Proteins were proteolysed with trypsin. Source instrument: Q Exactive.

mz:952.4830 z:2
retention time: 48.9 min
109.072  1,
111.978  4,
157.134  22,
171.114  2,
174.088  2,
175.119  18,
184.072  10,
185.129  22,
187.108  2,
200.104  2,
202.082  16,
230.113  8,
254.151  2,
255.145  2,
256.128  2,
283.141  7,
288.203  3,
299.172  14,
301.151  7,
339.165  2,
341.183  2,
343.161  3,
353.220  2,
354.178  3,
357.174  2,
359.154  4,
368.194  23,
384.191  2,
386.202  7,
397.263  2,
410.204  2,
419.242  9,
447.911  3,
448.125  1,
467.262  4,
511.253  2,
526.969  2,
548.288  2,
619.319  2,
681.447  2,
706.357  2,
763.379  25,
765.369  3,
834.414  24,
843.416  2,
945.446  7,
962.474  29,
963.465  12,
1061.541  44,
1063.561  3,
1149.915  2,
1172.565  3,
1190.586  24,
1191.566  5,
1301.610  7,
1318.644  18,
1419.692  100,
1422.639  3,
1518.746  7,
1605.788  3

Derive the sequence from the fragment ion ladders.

At charge 2+, a precursor m/z of 952.4830 gives a neutral mass of 1902.951 Da.

We read the y series from the C-terminus, starting from water plus a proton (19.018):
y1 175.119: +156.101 = R
y2 288.203: +113.084 = L/I
y3 419.242: +131.039 = M
y4 548.288: +129.046 = E
y5 619.319: +71.031 = A
y6 706.357: +87.038 = S
y7 763.379: +57.022 = G
y8 834.414: +71.035 = A
y9 962.474: +128.060 = Q
y10 1061.541: +99.067 = V
y11 1190.586: +129.045 = E
y12 1318.644: +128.058 = Q
y13 1419.692: +101.048 = T
y14 1518.746: +99.054 = V
y15 1605.788: +87.042 = S
Gap from the last y ion to MH+: 298.17 = a gap of unknown composition

Starting from a proton (1.007), the b series reads from the N-terminus:
b2 185.129: +184.122 = maybe A + L/I; order not shown
b3 299.172: +114.043 = N
b4 386.202: +87.030 = S
b(n) 843.416: +457.214 = a gap of unknown composition

Partial sequence: [184.122 Da]NSVTQEVQAGSAEMLR. Mass does not tell L from I, so L stands for either.

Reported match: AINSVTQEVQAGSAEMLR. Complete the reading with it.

Gap 184.122 -> AI (184.121)
Peptide mass: 1902.947 Da (calculated).

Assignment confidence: 99%
Fragment matches: {"1419.692": "y13", "1061.541": "y10", "962.474": "y9", "763.379": "y7", "834.414": "y8", "1190.586": "y11", "368.194": "b4-H2O", "157.134": "a2", "185.129": "b2", "1318.644": "y12", "175.119": "y1", "202.082": "internal NS", "299.172": "b3", "184.072": "internal NS-H2O", "419.242": "y3", "230.113": "internal TQ", "386.202": "b4", "1518.746": "y14", "945.446": "y9-NH3", "1301.610": "y12-NH3", "283.141": "internal NSV-H2O", "301.151": "internal NSV", "467.262": "b5-H2O", "359.154": "internal TQE", "288.203": "y2", "1605.788": "y15", "1172.565": "y11-H2O", "619.319": "y5", "843.416": "b8", "706.357": "y6", "548.288": "y4", "339.165": "internal QEV-H2O", "200.104": "internal QA", "357.174": "internal QEV", "187.108": "internal SV", "174.088": "internal NS-CO"}